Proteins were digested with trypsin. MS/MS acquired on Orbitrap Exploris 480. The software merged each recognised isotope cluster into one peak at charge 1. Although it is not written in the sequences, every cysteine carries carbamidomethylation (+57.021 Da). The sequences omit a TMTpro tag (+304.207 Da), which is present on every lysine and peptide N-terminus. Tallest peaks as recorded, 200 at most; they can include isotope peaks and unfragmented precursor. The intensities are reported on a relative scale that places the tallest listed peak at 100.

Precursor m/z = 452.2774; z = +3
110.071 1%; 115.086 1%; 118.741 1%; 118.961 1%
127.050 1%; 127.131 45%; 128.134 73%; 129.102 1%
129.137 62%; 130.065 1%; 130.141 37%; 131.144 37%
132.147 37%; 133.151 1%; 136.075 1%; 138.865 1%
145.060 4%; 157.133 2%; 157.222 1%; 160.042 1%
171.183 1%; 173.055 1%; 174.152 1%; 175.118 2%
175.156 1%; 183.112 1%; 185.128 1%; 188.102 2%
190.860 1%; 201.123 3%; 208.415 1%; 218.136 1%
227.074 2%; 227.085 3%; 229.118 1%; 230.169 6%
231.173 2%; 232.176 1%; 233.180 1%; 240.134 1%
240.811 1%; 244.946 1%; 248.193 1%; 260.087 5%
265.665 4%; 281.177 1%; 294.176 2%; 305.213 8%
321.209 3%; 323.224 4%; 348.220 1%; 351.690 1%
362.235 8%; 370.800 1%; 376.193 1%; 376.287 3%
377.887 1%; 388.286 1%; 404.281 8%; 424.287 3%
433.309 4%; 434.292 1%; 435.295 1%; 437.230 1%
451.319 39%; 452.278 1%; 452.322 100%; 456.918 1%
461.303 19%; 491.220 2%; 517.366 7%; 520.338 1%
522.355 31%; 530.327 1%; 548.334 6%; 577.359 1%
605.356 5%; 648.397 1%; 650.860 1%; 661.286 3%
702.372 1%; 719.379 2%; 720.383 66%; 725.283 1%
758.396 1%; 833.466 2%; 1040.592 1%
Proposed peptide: GVSGDLAK (prob. 98%)
Formula: C47[13C]14H105N11[15N]4O18
Explained intensity: 67%
Bond coverage: 6 of 7
Stretches of unproven order: A7-K8
Assigned peaks: [(522.355, "y2"), (362.235, "b1"), (461.303, "b2"), (548.334, "b3"), (605.356, "b4"), (720.383, "b5"), (833.466, "b6"), (434.292, "y1-NH3"), (530.327, "b3-H2O"), (702.372, "b5-H2O"), (433.309, "a2"), (520.338, "a3"), (577.359, "a4"), (452.278, "parent 3+"), (127.050, "int SG-H2O"), (145.060, "int SG"), (157.133, "int LA-CO"), (173.055, "int GD"), (185.128, "int LA"), (201.123, "int DL-CO"), (229.118, "int DL"), (260.087, "int SGD"), (305.213, "whole tag"), (127.131, "reporter"), (128.134, "reporter"), (129.137, "reporter"), (130.141, "reporter"), (131.144, "reporter"), (132.147, "reporter"), (133.151, "reporter")]